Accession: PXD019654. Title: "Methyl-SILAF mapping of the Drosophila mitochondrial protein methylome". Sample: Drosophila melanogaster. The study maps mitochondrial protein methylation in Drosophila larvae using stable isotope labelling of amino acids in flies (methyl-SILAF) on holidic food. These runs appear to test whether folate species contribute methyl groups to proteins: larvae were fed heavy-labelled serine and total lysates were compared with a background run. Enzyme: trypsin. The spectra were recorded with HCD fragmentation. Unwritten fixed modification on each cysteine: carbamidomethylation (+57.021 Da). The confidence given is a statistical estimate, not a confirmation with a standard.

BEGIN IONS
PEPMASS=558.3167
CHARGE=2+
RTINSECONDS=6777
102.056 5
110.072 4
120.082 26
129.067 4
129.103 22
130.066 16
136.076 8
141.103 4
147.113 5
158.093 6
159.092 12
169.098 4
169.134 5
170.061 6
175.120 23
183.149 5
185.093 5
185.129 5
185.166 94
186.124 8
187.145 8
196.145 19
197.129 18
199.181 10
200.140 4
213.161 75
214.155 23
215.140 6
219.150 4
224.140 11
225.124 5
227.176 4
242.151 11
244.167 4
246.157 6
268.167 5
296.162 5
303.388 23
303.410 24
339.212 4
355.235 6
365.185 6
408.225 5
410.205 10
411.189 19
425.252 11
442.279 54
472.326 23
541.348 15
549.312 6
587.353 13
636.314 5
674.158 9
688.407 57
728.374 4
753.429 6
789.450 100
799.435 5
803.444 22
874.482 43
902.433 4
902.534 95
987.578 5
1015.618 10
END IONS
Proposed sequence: QLADFVPGLR
Match confidence: 99%
Not ruled out: none
Mods: none | Monoisotopic mass: 1114.6135 Da | Explained intensity: 28% | Bond coverage: 5 of 9 | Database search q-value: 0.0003 | Order taken from the database: Q1-L2, D4-F5, P7-L9
Annotated peaks: 175.120 = y1, 442.279 = y4, 541.348 = y5, 803.444 = y7, 874.482 = y8, 242.151 = b2, 158.093 = y1-NH3, 425.252 = y4-NH3, 224.140 = b2-H2O, 225.124 = b2-NH3, 296.162 = b3-NH3, 410.205 = b4-H2O, 411.189 = b4-NH3, 214.155 = a2, 549.312 = parent-H2O++, 268.167 = internal-PGL, 120.082 = imm. F
Likely co-fragmented peptide: VLITTDLLAR, charge 2, m/z 557.85; its peaks: 213.161 = b2, 246.157 = y2, 472.326 = y4, 587.353 = y5, 789.450 = y7, 902.534 = y8, 1015.618 = y9